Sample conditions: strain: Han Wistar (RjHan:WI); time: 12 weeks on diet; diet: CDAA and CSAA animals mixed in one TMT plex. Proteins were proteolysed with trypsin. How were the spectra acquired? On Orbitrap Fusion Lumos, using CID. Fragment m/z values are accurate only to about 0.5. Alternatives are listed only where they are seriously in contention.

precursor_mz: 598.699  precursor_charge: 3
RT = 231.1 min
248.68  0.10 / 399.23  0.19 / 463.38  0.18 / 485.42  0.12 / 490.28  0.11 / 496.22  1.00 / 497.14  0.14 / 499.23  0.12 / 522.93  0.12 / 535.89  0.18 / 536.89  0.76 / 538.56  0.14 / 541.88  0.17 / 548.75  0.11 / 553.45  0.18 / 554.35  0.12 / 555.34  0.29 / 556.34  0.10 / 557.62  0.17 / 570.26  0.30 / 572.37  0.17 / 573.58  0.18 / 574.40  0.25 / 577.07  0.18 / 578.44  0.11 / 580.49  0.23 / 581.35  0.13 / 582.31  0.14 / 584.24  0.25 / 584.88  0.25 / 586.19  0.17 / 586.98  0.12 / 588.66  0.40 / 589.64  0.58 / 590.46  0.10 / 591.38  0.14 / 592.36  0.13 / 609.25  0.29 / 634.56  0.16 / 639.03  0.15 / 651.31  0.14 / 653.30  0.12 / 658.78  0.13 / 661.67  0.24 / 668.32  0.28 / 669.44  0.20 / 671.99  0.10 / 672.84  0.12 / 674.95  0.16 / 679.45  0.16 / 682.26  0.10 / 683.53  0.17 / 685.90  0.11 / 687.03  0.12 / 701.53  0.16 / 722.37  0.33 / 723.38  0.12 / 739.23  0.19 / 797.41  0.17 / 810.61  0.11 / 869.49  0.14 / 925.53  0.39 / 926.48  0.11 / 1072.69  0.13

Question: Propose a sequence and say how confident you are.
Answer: [TMT6plex]-VLLLEQFLLPHSR
Conf.: 0.99
Lower-ranked matches: none

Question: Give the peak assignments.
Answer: {"y4": 496.22, "b7++": 536.89, "b6": 925.53, "y6": 722.37, "y5": 609.25, "b3": 555.34, "y3": 399.23, "b6++": 463.38, "b5": 797.41, "y4 13C": 497.14, "y7": 869.49, "b7": 1072.69, "y8++": 499.23, "y6 13C": 723.38, "b12++": 810.61, "b6 13C": 926.48, "y4++": 248.68, "b3 13C": 556.34}